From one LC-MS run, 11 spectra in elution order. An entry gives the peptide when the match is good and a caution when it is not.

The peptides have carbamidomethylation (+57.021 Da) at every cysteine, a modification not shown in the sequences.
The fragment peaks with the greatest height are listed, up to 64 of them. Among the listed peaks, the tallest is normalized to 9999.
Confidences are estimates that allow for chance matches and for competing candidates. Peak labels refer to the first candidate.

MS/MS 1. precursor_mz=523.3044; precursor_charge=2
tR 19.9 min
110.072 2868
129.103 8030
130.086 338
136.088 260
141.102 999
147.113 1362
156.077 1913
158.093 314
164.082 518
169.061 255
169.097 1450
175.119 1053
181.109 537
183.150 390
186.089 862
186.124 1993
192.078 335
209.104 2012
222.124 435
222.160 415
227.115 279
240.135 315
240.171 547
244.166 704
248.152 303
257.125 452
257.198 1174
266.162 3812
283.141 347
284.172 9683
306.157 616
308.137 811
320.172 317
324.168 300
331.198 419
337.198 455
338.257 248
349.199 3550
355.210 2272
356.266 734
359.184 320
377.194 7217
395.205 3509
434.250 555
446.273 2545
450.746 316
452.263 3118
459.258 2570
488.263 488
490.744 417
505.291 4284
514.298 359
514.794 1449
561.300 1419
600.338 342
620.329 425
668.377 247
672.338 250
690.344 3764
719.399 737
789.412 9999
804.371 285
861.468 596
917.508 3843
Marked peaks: y1 = 175.12; y4 = 446.27; y5 = 561.30; y6 = 690.34; y7 = 789.41; y7++ = 395.21; y8 = 917.51; y8++ = 459.26; b2 = 257.20; b3 = 356.27; b5 = 600.34; y1-NH3 = 158.09; y6-H2O = 672.34; y8-NH3++ = 450.75; b2-NH3 = 240.17; b3-H2O = 338.26; parent-H2O++ = 514.30; parent-NH3++ = 514.79
Proposed peptides:
1) KKVEDGLTR, probability 0.99
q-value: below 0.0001 | Order not shown by the fragments: G6-T8

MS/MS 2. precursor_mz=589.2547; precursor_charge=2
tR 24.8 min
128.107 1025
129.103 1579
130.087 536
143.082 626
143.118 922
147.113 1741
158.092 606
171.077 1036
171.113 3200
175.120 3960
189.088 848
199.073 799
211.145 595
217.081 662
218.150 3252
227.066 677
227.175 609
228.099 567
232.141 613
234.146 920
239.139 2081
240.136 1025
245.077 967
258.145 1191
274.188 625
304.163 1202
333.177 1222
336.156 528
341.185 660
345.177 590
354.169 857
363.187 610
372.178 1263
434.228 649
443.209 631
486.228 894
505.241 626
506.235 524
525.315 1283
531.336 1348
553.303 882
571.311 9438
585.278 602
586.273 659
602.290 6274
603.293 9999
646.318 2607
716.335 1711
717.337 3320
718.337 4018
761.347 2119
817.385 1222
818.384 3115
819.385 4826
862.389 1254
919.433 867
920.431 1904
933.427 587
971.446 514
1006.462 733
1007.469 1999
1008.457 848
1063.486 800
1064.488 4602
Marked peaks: y1 = 175.12; y2 = 274.19; y6 = 646.32; y7 = 761.35; y8 = 862.39; y9 = 933.43; b2 = 245.08; y1-NH3 = 158.09; b2-H2O = 227.07; a2 = 217.08
Proposed peptides:
1) EDATDGGEEVR, probability 0.90
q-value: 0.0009 | Order not shown by the fragments: E1-D2, G6-E9
Probable second peptide in the scan: LGSTTNPSNER, charge 2, m/z 588.29; its peaks: b2 = 171.11; b3 = 258.15; y2 = 304.16; y5 = 602.29; y6 = 716.34; y7 = 817.39

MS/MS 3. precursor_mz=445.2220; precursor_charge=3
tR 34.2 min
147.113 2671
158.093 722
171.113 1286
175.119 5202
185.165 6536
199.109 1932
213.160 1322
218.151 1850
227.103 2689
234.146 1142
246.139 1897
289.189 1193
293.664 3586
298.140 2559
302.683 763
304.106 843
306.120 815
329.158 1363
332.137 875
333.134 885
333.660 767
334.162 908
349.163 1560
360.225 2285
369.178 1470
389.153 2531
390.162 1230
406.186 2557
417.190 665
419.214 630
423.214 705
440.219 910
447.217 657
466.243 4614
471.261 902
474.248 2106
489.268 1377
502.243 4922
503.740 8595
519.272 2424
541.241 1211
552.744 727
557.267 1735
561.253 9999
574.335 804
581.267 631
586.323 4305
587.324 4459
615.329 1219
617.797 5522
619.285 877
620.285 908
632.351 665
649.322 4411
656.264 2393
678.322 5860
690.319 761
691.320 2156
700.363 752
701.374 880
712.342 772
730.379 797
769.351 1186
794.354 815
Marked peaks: y1 = 175.12; y3 = 466.24; y4 = 581.27; y5 = 678.32; y8++ = 503.74; y9++ = 561.25; y10++ = 617.80; b2 = 213.16; y1-NH3 = 158.09; y9-NH3++ = 552.74; a2 = 185.17; internal-DGR = 329.16
Proposed peptides:
1) VLDGRDPDYQR, probability 0.99
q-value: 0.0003 | Protein's organism: Bombyx mori | Order not shown by the fragments: G4-D6, Y9-Q10

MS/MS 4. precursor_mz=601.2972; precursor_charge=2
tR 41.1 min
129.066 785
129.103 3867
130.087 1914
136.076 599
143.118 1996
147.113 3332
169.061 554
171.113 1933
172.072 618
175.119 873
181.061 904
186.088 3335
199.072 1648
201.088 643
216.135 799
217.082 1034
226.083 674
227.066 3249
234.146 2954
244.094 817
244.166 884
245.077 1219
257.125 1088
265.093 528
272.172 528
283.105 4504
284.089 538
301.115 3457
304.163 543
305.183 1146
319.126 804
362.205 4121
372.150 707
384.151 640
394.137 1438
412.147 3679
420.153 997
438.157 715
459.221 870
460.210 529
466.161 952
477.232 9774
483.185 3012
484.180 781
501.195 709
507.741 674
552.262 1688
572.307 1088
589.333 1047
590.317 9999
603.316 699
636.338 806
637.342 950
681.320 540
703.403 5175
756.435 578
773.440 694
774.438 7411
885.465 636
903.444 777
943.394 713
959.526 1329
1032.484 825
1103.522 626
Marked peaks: y1 = 147.11; y5 = 636.34; b2 = 171.11; y1-H2O = 129.10; y1-NH3 = 130.09; a2 = 143.12
Proposed peptides:
1) VAEEHFDNLK, probability 0.90
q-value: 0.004 | Protein's organism: Bombyx mori | Order not shown by the fragments: V1-A2, E3-H5, F6-L9

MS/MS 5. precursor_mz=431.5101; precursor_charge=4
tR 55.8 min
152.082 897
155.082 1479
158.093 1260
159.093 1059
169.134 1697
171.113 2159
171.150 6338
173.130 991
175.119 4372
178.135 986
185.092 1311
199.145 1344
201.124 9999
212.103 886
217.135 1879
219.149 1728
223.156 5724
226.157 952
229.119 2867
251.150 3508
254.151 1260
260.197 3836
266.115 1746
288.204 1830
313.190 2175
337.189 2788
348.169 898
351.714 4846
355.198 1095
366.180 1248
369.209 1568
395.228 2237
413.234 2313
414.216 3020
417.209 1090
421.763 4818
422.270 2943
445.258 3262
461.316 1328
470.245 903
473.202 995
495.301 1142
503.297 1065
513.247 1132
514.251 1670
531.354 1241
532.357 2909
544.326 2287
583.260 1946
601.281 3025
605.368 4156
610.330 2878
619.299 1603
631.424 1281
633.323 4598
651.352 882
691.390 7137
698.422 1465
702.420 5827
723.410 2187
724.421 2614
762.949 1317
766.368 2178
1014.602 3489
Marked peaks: y3 = 395.23; y5 = 605.37; y6 = 702.42; y6++ = 351.71; y9 = 1014.60; y13++ = 698.42; y14++ = 762.95; b2 = 199.15; a2 = 171.15
Proposed peptides:
1) VVEGPVKPSKPPIFTK, probability 0.90
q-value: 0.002 | Protein's organism: Bombyx mori | Order not shown by the fragments: G4-K7, P8-K10, P12-I13, F14-K16

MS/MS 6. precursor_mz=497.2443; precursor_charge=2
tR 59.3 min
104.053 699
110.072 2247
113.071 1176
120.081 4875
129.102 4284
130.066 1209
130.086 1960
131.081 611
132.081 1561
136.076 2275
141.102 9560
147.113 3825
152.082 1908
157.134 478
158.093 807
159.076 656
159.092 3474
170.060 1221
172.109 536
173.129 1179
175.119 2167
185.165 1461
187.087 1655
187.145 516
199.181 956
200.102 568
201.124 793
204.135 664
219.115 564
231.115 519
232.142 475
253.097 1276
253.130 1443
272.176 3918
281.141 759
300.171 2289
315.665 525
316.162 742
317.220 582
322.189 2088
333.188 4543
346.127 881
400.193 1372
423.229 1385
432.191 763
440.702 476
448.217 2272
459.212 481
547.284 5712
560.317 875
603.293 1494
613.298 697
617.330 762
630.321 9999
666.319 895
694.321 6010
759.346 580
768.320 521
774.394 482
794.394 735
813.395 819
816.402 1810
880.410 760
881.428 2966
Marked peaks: y1 = 175.12; y2 = 232.14; y3 = 333.19; y4 = 448.22; y5 = 547.28; y6 = 694.32; y7++ = 440.70; b2 = 300.17; y1-NH3 = 158.09; y3-NH3 = 316.16; y6-CH4SO = 630.32; y7-CH4SO = 816.40; y7-NH3++ = 432.19; a2 = 272.18; imm(M) = 104.05; imm(W) = 159.09
Proposed peptides:
1) LWM[Oxidation]VDTGR, probability 0.99
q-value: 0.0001 | Order not shown by the fragments: none

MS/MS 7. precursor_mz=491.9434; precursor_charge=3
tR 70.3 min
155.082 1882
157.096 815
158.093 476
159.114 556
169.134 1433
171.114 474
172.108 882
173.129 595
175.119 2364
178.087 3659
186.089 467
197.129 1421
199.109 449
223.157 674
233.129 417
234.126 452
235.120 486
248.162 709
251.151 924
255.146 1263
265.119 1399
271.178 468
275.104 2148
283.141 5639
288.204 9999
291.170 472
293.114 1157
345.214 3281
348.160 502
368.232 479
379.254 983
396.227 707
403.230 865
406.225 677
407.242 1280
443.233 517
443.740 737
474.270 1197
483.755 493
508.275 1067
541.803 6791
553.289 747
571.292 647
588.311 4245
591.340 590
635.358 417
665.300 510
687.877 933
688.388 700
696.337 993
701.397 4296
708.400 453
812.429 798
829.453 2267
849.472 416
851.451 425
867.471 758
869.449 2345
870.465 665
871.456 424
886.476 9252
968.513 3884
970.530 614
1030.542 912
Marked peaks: y2 = 248.16; y3 = 345.21; y4 = 508.28; y6 = 708.40; y7 = 871.46; y8 = 968.51; y9++ = 553.29; y12++ = 687.88; b2 = 157.10
Proposed peptides:
1) VGVLHPYSIYPTK, probability 0.90
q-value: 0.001 | Order not shown by the fragments: V3-L4, S8-I9, T12-K13

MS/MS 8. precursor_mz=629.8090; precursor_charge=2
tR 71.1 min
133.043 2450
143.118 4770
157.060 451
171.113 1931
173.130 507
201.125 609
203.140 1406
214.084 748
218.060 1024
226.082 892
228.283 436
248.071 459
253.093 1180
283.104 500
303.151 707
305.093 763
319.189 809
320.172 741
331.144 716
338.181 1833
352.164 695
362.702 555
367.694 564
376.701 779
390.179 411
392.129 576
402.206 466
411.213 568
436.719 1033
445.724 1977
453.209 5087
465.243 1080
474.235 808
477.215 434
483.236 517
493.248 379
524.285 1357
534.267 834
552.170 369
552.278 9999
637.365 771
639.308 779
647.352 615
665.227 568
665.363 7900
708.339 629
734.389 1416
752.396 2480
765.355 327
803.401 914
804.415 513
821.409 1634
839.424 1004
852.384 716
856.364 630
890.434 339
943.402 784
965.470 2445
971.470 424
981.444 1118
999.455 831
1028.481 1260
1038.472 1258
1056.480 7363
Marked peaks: y2 = 203.14; b2 = 201.13; b3 = 338.18; b4 = 453.21; b5 = 552.28; b6 = 665.36; b7 = 752.40; b7++ = 376.70; b8 = 839.42; b9 = 999.46; b10 = 1056.48; b3-H2O = 320.17; b5-H2O = 534.27; b6-H2O = 647.35; b7-H2O = 734.39; b7-H2O++ = 367.69; b8-H2O = 821.41; b8-H2O++ = 411.21; b9-H2O = 981.44; b10-H2O = 1038.47; a2 = 173.13; a5 = 524.29; a6 = 637.37; a10 = 1028.48; internal-GI-CO = 143.12; internal-GI = 171.11; internal-CG = 218.06; internal-SC = 248.07; internal-HD = 253.09; internal-SCG = 305.09; internal-CGI = 331.14; internal-HDV = 352.16; internal-IHDV = 465.24; imm(C(cam)) = 133.04
Proposed peptides:
1) SIHDVISSCGIA, probability 0.99
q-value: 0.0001 | Protein's organism: Bombyx mori | Order not shown by the fragments: S1-I2, I11-A12

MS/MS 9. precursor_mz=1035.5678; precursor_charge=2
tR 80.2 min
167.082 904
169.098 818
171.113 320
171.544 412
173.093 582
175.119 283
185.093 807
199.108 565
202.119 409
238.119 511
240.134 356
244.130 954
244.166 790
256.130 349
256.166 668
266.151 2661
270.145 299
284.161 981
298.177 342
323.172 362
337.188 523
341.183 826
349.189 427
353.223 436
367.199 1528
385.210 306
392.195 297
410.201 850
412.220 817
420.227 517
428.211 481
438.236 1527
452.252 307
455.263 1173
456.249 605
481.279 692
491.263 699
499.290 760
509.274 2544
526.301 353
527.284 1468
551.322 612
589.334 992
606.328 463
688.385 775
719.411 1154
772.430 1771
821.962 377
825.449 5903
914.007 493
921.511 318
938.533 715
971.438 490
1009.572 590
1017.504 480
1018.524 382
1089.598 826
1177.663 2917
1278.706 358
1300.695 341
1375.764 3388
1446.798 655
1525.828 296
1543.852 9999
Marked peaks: y2 = 244.17; y4 = 455.26; y5 = 526.30; y8 = 825.45; y9 = 938.53; y10 = 1009.57; y12 = 1177.66; y12++ = 589.33; y13 = 1278.71; y14 = 1375.76; y14++ = 688.39; y15 = 1446.80; y16 = 1543.85; y16++ = 772.43; y17++ = 821.96; y19++ = 914.01; b2 = 173.09; b3 = 244.13; b4 = 341.18; b5 = 428.21; b6 = 527.28; y4-NH3 = 438.24; y9-NH3 = 921.51; b4-H2O = 323.17; b5-H2O = 410.20; b6-H2O = 509.27; b7-H2O = 606.33; a6 = 499.29; internal-PS-H2O = 167.08; internal-AP = 169.10; internal-PT-CO = 171.11; internal-PS = 185.09; internal-PT = 199.11; internal-APS-H2O = 238.12; internal-AAP = 240.13; internal-APS = 256.13; internal-AAI = 256.17; internal-PAP = 266.15; internal-APT = 270.15; internal-PSV = 284.16; internal-PAPT = 367.20; internal-PSVPA = 452.25; internal-PTPAAI = 551.32
Proposed peptides:
1) TAAPSVPAPTPAAIPTTAPNPK, probability 0.99
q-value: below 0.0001 | Protein's organism: Bombyx mori | Order not shown by the fragments: T1-A2, P11-A12, P15-T17, P19-N20, P21-K22

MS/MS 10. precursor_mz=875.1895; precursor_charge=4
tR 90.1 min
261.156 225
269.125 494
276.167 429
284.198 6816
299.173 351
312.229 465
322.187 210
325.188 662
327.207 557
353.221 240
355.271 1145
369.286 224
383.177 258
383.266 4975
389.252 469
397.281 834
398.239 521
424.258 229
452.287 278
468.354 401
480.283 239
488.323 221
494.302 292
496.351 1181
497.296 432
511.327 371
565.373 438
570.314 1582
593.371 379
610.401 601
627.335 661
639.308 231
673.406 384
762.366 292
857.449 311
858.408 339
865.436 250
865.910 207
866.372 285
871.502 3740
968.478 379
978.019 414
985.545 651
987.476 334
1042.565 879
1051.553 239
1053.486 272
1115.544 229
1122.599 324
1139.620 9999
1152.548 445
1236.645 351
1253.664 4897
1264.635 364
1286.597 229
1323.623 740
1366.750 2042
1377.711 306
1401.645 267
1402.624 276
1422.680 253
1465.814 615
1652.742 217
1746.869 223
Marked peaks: y10 = 1152.55; y12 = 1323.62; y13 = 1422.68; y16 = 1746.87; y9-H2O = 987.48; y16-NH3++ = 865.44
Proposed peptides:
1) IASSVAAPKPLEEDDEVPNLVGNFDEASKQEAK, probability 0.60

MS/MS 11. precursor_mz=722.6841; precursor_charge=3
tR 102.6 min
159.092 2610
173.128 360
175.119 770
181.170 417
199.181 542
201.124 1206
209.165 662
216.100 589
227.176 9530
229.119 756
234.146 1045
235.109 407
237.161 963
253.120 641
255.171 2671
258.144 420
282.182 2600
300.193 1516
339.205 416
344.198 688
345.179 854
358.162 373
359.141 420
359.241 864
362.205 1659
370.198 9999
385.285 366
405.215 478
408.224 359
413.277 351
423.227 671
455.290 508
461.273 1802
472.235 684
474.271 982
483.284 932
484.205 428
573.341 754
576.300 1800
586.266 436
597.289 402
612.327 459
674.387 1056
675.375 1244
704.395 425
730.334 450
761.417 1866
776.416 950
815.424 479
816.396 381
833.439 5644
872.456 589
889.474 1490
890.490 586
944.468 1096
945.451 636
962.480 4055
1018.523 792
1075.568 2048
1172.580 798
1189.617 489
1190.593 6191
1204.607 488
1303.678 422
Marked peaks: y1 = 175.12; y3 = 359.24; y4 = 474.27; y5 = 573.34; y6 = 674.39; y7 = 761.42; y8 = 889.47; y9 = 1018.52; y10 = 1204.61; y8-NH3 = 872.46; imm(W) = 159.09
Proposed peptides:
1) GAPNM[Oxidation]LNTFWEQSTVDLAR, probability 0.90
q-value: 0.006 | Protein's organism: Bombyx mori | Order not shown by the fragments: G1-F9, L17-A18

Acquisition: Species sampled: Bombyx mori. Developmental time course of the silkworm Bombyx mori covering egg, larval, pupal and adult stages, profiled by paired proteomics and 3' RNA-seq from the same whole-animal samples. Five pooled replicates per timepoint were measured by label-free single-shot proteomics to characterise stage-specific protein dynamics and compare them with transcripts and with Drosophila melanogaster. The sample: material: whole animal; time: pupa, day 3 post-pupation; stage: pupa. Digestion of the proteins employed trypsin. Note that the data were acquired on Orbitrap Exploris 480 with HCD fragmentation.